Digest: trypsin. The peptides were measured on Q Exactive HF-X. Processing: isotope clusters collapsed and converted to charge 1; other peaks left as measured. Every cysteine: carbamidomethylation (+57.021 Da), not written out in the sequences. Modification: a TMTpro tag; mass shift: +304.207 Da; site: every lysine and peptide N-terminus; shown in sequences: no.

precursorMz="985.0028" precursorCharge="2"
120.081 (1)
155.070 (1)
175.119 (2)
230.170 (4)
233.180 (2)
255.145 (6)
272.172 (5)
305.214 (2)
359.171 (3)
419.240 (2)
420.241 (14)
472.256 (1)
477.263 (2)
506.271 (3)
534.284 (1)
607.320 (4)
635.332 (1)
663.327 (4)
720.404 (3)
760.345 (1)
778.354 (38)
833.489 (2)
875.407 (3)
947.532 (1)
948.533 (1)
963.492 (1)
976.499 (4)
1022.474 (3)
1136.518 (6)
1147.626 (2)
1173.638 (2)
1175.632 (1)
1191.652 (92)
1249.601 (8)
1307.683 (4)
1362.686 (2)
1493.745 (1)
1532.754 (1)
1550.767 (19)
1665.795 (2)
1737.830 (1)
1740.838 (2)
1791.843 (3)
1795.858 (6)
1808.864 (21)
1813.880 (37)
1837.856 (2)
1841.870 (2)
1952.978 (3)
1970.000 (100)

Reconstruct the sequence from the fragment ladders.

Precursor at m/z 985.0028 and 2+, hence neutral mass 1967.991 Da.

y series, read from the C-terminus, beginning at water plus a proton (19.018):
y1 175.119: +156.101 = R
y2 272.172: +97.053 = P
y3 419.240: +147.068 = F
y4 506.271: +87.031 = S
y5 607.320: +101.049 = T
y6 720.404: +113.084 = L/I
y7 833.489: +113.085 = L/I
y8 947.532: +114.043 = N
y10 1191.652: +244.120 = possibly F + P, or L/I + M
MH+ exceeds the last y ion by 777.35, corresponding to unidentified residues

Beginning at a proton (1.007), read the b ions from the N-terminus:
b1 420.241: +419.234 = D with the terminal +304.21
b2 477.263: +57.022 = G
b3 534.284: +57.021 = G
b4 663.327: +129.043 = E
b5 778.354: +115.027 = D
b6 875.407: +97.053 = P
b7 1022.474: +147.067 = F
b8 1136.518: +114.044 = N
b9 1249.601: +113.083 = L/I
b10 1362.686: +113.085 = L/I
b12 1550.767: +188.081 = possibly G + M, or S + T
Whole peptide (MH+, less water) minus the last b ion: 400.22 = unidentified residues

DGGEDPFNLLTSFPR matches; calculated mass 1967.991 Da. The masses do not tell L from I, so that choice is not read from the ladders.

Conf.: very strong
Assigned peaks: y1+ at 175.119, y2+ at 272.172, y3+ at 419.240, y4+ at 506.271, y5+ at 607.320, y6+ at 720.404, y7+ at 833.489, y8+ at 947.532, y10+ at 1191.652, b1+ at 420.241, b2+ at 477.263, b3+ at 534.284, b4+ at 663.327, b5+ at 778.354, b6+ at 875.407, b7+ at 1022.474, b8+ at 1136.518, b9+ at 1249.601, b10+ at 1362.686, b12+ at 1550.767, y2-NH3+ at 255.145, y10-H2O+ at 1173.638, b5-H2O+ at 760.345, b12-H2O+ at 1532.754, a4+ at 635.332, int PFN at 359.171, int PFNL at 472.256, F immonium at 120.081, tag ion at 305.214